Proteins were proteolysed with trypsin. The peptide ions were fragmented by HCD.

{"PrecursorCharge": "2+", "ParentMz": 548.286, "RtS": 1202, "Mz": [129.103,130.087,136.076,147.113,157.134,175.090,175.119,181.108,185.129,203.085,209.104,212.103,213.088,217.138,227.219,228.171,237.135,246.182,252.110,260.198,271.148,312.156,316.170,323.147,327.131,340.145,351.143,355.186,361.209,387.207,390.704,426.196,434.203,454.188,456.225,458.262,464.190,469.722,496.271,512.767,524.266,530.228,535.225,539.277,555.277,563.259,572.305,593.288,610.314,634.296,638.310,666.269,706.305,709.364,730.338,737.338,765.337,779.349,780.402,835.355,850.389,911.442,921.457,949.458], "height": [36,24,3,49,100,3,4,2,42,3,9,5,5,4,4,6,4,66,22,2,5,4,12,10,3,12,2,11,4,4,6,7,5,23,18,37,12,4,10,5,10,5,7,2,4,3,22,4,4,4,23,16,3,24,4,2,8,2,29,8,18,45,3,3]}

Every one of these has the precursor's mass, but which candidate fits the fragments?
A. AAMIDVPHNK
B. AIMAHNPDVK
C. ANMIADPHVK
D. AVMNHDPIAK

Option: B; peptide: AIMAHNPDVK.

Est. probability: 0.99
Identified fragments:
| m/z | ion |
|---|---|
| 129.103 | y1-H2O |
| 130.087 | y1-NH3 |
| 147.113 | y1 |
| 157.134 | a2 |
| 175.090 | int. MA-CO |
| 181.108 | int. AH-CO |
| 185.129 | b2 |
| 203.085 | int. MA |
| 209.104 | int. AH |
| 212.103 | int. NP |
| 213.088 | int. PD |
| 228.171 | y2-H2O |
| 246.182 | y2 |
| 252.110 | int. HN |
| 312.156 | int. PDV |
| 316.170 | b3 |
| 323.147 | int. AHN |
| 327.131 | int. NPD |
| 340.145 | int. MAH |
| 355.186 | y6++ |
| 361.209 | y3 |
| 387.207 | b4 |
| 390.704 | y7++ |
| 426.196 | int. NPDV |
| 454.188 | int. MAHN |
| 456.225 | y8++ |
| 458.262 | y4 |
| 464.190 | int. HNPD |
| 496.271 | a5 |
| 512.767 | y9++ |
| 524.266 | b5 |
| 539.277 | parent-H2O++ |
| 555.277 | y5-NH3 |
| 572.305 | y5 |
| 610.314 | a6 |
| 638.310 | b6 |
| 709.364 | y6 |
| 780.402 | y7 |
| 850.389 | b8 |
| 911.442 | y8 |
| 921.457 | a9 |
| 949.458 | b9 |